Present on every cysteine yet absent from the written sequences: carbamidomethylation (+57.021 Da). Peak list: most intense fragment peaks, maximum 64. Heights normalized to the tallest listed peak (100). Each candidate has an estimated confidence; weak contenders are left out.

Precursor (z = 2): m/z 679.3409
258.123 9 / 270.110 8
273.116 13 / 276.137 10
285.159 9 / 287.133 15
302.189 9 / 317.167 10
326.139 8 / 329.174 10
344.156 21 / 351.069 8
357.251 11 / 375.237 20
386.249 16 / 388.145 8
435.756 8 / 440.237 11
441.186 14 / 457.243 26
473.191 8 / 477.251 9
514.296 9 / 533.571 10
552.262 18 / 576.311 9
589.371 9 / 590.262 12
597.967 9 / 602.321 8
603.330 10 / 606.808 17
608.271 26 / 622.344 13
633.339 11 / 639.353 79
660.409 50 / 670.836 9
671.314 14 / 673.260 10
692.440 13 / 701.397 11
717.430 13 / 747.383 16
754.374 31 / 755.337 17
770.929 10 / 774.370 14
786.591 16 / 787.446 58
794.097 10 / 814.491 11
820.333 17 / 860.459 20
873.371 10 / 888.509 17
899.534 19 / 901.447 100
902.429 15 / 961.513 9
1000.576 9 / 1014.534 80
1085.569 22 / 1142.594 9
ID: GASGALFDPTFFK
Match probability: 0.99
Chemical formula: C65H92N14O18
Monoisotopic mass: 1356.6714 Da
Intensity explained: 37%
Bond coverage: 6 of 12
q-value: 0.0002
Species: Caulobacter vibrioides
Order not fixed by the main ion series: G1-S3, P9-K13
Peak labels: 639.353 [y5]; 754.374 [y6]; 901.447 [y7]; 1014.534 [y8]; 1085.569 [y9]; 1142.594 [y10]; 273.116 [b4]; 344.156 [b5]; 457.243 [b6]; 606.808 [y11-NH3(2+)]; 670.836 [prec-NH3(2+)]; 287.133 [int. ASGA]

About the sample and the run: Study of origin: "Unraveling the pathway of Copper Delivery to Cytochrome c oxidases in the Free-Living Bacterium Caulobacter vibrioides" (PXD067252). The biological source of the sample is Caulobacter vibrioides NA1000. The sample: strain: NA1000; material: whole cells. Digestion of the proteins employed trypsin. Analysis was carried out on timsTOF Pro.